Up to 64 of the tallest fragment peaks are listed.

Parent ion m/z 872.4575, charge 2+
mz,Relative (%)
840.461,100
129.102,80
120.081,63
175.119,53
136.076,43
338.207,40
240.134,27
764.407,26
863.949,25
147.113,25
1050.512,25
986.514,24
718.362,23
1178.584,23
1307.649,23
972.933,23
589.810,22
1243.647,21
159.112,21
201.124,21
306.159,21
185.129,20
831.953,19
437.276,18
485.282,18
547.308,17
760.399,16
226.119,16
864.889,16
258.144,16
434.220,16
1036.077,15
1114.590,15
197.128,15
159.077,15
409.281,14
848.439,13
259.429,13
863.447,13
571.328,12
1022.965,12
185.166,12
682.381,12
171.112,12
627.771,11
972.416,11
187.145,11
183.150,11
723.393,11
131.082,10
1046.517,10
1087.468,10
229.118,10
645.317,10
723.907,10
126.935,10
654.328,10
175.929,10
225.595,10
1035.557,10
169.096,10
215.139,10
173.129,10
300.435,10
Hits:
* [Gln->pyro-Glu]-QILVEKENM[Oxidation]ILQMR | almost certain, 99%
Modifications: cyclisation to pyroglutamate on the N-terminus and oxidation on M9 | Molecular formula: C75H130N20O23S2 | Calculated monoisotopic mass: 1742.9059 Da | Share of listed intensity explained: 38% | Backbone bonds with an ion: 9 of 13 | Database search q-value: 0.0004 | Source protein: Golgin subfamily A member 4 (GOLGA4, Q13439) | Protein's organism: Homo sapiens | Stretches of unproven order: Q1-I2, E7-I10
Ions assigned: 175.119 = y1; 197.128 = a2; 306.159 = y2; 338.207 = b3; 409.281 = a4; 434.220 = y3; 437.276 = b4; 547.308 = y4; 589.810 = y9^2; 645.317 = y10-18^2; 654.328 = y10^2; 760.399 = y12^2; 840.461 = p-64^2; 863.447 = p-18^2; 863.949 = p-17^2; 986.514 = y8-64; 1050.512 = y8; 1243.647 = y10-64; 1307.649 = y10

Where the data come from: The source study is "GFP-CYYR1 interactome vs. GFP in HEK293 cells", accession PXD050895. The sample derives from Homo sapiens. Sample details: strain: HEK293; material: cell lysate; extract: GFP-Trap affinity pull-down. The digest was prepared with trypsin. Tandem mass spectra were obtained on Q Exactive HF-X by means of HCD fragmentation.